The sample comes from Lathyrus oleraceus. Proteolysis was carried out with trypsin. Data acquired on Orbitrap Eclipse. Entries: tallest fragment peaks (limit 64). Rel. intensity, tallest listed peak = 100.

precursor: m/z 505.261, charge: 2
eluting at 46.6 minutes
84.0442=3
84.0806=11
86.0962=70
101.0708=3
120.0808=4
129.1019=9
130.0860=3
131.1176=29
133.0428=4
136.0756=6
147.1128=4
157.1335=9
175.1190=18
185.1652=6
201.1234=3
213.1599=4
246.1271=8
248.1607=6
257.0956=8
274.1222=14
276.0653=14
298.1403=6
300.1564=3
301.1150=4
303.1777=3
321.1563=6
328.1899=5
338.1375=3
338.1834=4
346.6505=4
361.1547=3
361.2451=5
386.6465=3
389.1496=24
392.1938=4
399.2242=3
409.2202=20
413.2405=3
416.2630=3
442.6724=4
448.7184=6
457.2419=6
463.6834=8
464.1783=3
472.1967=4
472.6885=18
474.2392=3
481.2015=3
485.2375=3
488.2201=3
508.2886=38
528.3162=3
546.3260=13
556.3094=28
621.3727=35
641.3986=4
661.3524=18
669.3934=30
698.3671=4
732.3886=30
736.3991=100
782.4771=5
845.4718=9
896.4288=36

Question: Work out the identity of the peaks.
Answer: [(175.1190, "y1 +R"), (338.1834, "y2 +Y"), (409.2202, "y3 +A"), (508.2886, "y4 +V"), (621.3727, "y5 +I"), (736.3991, "y6 +D"), (896.4288, "y7 +C[Carbamidomethyl]"), (448.7184, "y7²⁺"), (274.1222, "b2 +LC[Carbamidomethyl]"), (389.1496, "b3 +D"), (321.1563, "y2-NH3"), (392.1938, "y3-NH3"), (246.1271, "a2"), (361.1547, "a3"), (185.1652, "internal IV-CO"), (213.1599, "internal IV"), (276.0653, "internal C[Carbamidomethyl]D"), (328.1899, "internal DIV"), (399.2242, "internal DIVA"), (488.2201, "internal C[Carbamidomethyl]DIV"), (86.0962, "imm(L/I)"), (133.0428, "imm(C(cam))"), (136.0756, "imm(Y)")]

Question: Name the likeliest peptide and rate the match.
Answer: LC[Carbamidomethyl]DIVAYR
Est. probability: 0.99
Probable co-eluting peptide: KQAEVLLADGQLTK (3+, m/z 505.29): y1 147.1128, y2 248.1607, y3 361.2451, b4 457.2419, y5 546.3260, b5 556.3094, y6 661.3524, b6 669.3934, y7 732.3886, b7 782.4771, y8 845.4718